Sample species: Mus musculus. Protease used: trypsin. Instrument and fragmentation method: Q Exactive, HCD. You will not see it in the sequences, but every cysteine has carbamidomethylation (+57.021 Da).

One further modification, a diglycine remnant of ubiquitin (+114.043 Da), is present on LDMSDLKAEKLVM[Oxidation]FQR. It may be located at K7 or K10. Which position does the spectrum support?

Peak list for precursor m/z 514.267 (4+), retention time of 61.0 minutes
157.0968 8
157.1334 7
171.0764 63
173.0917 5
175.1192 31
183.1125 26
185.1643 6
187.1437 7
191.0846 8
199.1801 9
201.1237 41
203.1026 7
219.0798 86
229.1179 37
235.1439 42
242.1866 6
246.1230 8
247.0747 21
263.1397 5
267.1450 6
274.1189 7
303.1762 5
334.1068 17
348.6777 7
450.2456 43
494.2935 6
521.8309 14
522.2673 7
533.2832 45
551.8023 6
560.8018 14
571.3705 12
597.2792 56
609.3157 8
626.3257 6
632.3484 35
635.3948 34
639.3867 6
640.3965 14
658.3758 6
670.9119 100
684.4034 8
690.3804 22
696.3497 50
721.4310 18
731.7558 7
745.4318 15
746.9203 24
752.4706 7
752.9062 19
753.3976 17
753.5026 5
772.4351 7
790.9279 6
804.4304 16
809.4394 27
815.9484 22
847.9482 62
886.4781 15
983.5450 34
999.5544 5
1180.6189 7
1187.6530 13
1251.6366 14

The location is K10: LDMSDLKAEK[GG]LVM[Oxidation]FQR. Agreement with y9^2 at 626.3257, y8 at 1180.6189 and y9 at 1251.6366 is found for K10 but not for K7.

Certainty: fairly confident, 95%
Competing matches: LDMSDLK[GG]AEKLVM[Oxidation]FQR (doubtful, 5%)
Assigned peaks (top candidate): 175.12 -> y1 | 201.12 -> a2 | 229.12 -> b2 | 303.18 -> y2 | 334.11 -> int DMS | 348.68 -> y5^2 | 450.25 -> y3 | 533.28 -> y4-CH4SO | 597.28 -> y4 | 609.32 -> y14^3 | 626.33 -> y9^2 | 632.35 -> y5-CH4SO | 658.38 -> y10-CH4SO^2 | 690.38 -> y10^2 | 696.35 -> y5 | 745.43 -> y6-CH4SO | 746.92 -> y11^2 | 772.44 -> y12-CH4SO^2 | 804.43 -> y12^2 | 809.44 -> y6 | 815.95 -> y13-CH4SO^2 | 847.95 -> y13^2 | 1180.62 -> y8 | 1187.65 -> y9-CH4SO | 1251.64 -> y9